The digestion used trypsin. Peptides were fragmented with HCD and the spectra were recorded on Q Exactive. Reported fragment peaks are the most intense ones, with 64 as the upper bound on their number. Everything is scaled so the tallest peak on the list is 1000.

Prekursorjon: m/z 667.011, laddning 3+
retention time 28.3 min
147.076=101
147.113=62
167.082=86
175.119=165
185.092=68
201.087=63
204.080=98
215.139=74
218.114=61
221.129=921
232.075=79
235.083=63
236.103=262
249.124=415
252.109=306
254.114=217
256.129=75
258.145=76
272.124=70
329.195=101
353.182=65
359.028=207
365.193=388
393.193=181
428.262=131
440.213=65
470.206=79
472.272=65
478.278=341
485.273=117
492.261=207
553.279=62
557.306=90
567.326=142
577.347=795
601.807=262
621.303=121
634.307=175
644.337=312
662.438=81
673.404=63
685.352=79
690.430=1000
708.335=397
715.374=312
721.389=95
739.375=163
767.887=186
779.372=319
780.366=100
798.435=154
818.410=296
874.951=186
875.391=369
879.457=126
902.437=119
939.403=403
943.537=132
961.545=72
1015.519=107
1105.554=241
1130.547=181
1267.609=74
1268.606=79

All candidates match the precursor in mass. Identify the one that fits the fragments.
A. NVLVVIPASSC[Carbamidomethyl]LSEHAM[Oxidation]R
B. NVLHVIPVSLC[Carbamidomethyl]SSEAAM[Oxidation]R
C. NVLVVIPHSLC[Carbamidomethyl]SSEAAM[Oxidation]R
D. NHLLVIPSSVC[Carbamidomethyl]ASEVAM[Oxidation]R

Chosen: D (NHLLVIPSSVC[Carbamidomethyl]ASEVAM[Oxidation]R). Matching b and y ions: 2 for A, 2 for B, 2 for C and 14 for D.

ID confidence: high, 99%
Marked peaks: int PS-H2O = 167.08; y1 = 175.12; int PS = 185.09; int C[Carbamidomethyl]A-CO = 204.08; int C[Carbamidomethyl]A = 232.08; b2-NH3 = 235.08; b2 = 252.11; int PSS-H2O = 254.11; int PSS = 272.12; y3-CH4SO = 329.20; b3 = 365.19; y3 = 393.19; y4-CH4SO = 428.26; y8(2+) = 470.21; b9-H2O(2+) = 472.27; b4 = 478.28; y4 = 492.26; y5-CH4SO = 557.31; b5 = 577.35; y5 = 621.30; y6-CH4SO = 644.34; a6 = 662.44; b6-NH3 = 673.40; b6 = 690.43; y6 = 708.34; y7-CH4SO = 715.37; y7 = 779.37; y8 = 939.40; b9-H2O = 943.54; b9 = 961.55